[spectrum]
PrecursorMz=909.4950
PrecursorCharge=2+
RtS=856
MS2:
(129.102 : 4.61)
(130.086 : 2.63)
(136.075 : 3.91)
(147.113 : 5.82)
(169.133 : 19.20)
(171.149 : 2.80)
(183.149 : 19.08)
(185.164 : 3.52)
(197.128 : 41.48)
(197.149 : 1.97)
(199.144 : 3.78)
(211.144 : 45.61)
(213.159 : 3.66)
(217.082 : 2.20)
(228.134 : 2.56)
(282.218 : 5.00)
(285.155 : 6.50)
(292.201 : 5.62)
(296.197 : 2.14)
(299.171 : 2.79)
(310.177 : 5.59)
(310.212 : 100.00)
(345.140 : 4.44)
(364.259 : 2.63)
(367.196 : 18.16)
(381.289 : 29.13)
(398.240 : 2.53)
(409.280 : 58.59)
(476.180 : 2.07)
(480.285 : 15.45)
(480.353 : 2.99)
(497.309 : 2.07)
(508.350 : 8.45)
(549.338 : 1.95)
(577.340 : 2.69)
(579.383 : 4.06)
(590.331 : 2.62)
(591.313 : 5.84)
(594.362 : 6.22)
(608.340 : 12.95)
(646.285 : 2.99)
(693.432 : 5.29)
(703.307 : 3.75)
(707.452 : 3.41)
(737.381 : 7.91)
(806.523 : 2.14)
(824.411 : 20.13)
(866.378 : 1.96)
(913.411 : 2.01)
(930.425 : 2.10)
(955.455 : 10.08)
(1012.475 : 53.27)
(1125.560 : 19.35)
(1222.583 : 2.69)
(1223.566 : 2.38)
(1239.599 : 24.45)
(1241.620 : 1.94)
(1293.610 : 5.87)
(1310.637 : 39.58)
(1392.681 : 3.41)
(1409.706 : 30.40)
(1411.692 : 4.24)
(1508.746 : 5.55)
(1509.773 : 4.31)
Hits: {"VPLVVANLGMSEQLGYK": "99%"}
Mods: none | Molecular formula: C82H136N20O24S | Matched intensity: 89% | Measured neutral mass: 1816.975 Da
Interpreted peaks:
129.102 y1-H2O
130.086 y1-NH3
136.075 imm. Y
147.113 y1
169.133 a2
171.149 int VV-CO
183.149 int PL-CO
185.164 int LV-CO
197.128 b2
199.144 int VV
211.144 int PL
213.159 int LV
217.082 int SE
228.134 int NL
282.218 a3
285.155 int VAN
292.201 b3-H2O
299.171 int ANL
310.177 y2
310.212 b3
345.140 int SEQ
367.196 y3
398.240 int VANL
409.280 b4
476.180 int MSEQ
480.285 y4
480.353 a5
508.350 b5
579.383 b6
591.313 y5-NH3
594.362 int PLVVAN
608.340 y5
693.432 b7
737.381 y6
806.523 b8
824.411 y7
955.455 y8
1012.475 y9
1125.560 y10
1222.583 y11-NH3
1239.599 y11
1293.610 y12-NH3
1310.637 y12
1392.681 y13-NH3
1409.706 y13

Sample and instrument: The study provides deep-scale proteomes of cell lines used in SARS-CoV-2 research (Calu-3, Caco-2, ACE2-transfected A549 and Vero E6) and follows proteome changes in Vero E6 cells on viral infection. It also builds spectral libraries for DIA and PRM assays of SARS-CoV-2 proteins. Cleaved with trypsin. These spectra were measured on Orbitrap Fusion Lumos.